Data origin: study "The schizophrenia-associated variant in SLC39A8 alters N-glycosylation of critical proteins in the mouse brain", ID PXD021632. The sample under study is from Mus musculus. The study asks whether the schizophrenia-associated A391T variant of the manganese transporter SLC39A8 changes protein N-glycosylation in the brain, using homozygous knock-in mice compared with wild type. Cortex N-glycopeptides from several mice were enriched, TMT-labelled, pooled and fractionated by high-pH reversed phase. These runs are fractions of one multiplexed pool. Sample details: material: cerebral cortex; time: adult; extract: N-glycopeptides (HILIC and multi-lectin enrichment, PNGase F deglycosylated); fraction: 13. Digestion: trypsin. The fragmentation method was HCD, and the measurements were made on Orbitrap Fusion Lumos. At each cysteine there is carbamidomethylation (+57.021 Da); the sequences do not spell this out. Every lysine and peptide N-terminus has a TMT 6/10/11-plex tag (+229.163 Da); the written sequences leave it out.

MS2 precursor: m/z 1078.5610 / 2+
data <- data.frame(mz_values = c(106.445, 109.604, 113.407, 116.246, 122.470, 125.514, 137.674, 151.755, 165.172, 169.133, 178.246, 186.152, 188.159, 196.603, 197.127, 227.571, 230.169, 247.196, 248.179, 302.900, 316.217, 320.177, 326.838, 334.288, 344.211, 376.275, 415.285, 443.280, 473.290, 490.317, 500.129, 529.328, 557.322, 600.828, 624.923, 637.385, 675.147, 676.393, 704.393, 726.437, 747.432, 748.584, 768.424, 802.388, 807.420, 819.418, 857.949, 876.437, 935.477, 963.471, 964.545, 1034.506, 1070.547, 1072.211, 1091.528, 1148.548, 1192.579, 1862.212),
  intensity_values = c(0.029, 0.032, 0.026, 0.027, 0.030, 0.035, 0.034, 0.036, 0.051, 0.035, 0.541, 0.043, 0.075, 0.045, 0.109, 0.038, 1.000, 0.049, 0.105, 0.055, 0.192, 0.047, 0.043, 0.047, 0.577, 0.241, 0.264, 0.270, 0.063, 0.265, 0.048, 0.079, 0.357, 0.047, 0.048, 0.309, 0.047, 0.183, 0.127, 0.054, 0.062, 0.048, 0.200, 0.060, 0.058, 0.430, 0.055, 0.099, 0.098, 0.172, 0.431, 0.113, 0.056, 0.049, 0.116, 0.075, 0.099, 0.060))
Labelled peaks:
y1	376.275
y2	490.317
y3	637.385
y4	768.424
y6	964.545
b1	344.211
b2	443.280
b3	557.322
b4	704.393
b5	819.418
b6	876.437
b7	963.471
b8	1034.506
b9	1091.528
b10	1192.579
y2-NH3	473.290
b5-NH3	802.388
a1	316.217
a2	415.285
a3	529.328
a4	676.393
a7	935.477
internal PV-CO	169.133
internal PV	197.127
cleaved tag	230.169
ID: NVNFN[Deamidated]GSAGTPVMFNK (0.99)
Modified residues: deamidation on N5
Formula: C90[13C]8H152N22[15N]2O28S
Precursor mass error: -2.9 ppm
Matched intensity: 74%
Bonds covered: 14 of 15
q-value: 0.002
Protein match: Metabotropic glutamate receptor 7 (Grm7, Q68ED2)
Residues: 454-469
Taxon: Mus musculus
Observed mass: 2155.107 Da
Residues the ladder does not order: P11-V12